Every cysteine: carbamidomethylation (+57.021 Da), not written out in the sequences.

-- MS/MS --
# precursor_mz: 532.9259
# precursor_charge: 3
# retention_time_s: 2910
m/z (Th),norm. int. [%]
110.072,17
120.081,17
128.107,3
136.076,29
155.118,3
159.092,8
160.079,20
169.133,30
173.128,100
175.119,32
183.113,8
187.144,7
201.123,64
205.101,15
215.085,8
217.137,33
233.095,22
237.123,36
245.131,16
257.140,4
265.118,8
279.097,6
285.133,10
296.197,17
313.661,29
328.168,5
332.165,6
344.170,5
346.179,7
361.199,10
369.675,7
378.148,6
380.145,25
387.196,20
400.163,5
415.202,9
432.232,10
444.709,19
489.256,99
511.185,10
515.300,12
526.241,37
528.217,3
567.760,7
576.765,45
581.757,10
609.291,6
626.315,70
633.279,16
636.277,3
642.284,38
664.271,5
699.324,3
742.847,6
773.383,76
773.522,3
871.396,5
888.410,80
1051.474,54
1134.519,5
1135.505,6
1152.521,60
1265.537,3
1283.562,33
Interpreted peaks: 175.119 (y1+), 361.199 (y2+), 432.232 (y3+), 489.256 (y4+), 245.131 (y4++), 626.315 (y5+), 313.661 (y5++), 773.383 (y6+), 387.196 (y6++), 888.410 (y7+), 444.709 (y7++), 1051.474 (y8+), 526.241 (y8++), 1152.521 (y9+), 576.765 (y9++), 1283.562 (y10+), 642.284 (y10++), 201.123 (b2+), 344.170 (y2-NH3+), 609.291 (y5-NH3+), 1134.519 (y9-H2O+), 1135.505 (y9-NH3+), 567.760 (y9-H2O++), 633.279 (y10-H2O++), 183.113 (b2-H2O+), 296.197 (b3-H2O+), 173.128 (a2+), 205.101 (int(MT-CO)), 215.085 (int(MT-H2O)), 233.095 (int(MT)), 237.123 (int(TY-CO)), 257.140 (int(FH-CO)), 265.118 (int(TY)), 279.097 (int(YD)), 285.133 (int(FH)), 328.168 (int(IMT-H2O)), 332.165 (int(SIM)), 346.179 (int(IMT)), 380.145 (int(TYD)), 400.163 (int(DFH)), 511.185 (int(MTYD)), 110.072 (Imm-H), 120.081 (Imm-F), 136.076 (Imm-Y), 159.092 (Imm-W)
Best hit: ISIMTYDFHGAWR (99%)
PTMs: none | Monoisotopic mass: 1595.7555 Da | Cleavages seen: 11 of 12 | Precursor neutral mass: 1595.756 Da | Order taken from the database: I1-S2

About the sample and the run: Taxonomy: Homo sapiens. Fragmentation type: HCD.